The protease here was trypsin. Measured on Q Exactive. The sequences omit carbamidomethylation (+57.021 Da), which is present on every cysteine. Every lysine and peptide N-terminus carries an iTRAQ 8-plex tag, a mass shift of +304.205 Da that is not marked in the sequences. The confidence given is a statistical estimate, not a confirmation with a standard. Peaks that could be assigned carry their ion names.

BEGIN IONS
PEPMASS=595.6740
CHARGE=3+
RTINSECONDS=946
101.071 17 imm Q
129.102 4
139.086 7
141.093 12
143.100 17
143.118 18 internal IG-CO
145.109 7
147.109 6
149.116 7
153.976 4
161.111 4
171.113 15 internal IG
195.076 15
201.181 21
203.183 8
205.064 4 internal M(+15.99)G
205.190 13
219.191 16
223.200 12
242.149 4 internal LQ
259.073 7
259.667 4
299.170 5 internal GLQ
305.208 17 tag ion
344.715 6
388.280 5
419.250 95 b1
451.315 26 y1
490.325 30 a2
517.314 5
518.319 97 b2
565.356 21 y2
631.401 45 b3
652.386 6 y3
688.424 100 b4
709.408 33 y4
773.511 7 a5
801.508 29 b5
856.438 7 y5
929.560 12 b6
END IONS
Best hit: NVIGLQM(+15.99)GSNK
Certainty: very high
Mods: oxidation on M7
Formula: C62[13C]14H133N21[15N]2O23S
Calculated monoisotopic mass: 1784.0076 Da
Observed mass: 1784.000 Da
Termini: one end was not made by the enzyme
Order not shown by the fragments: none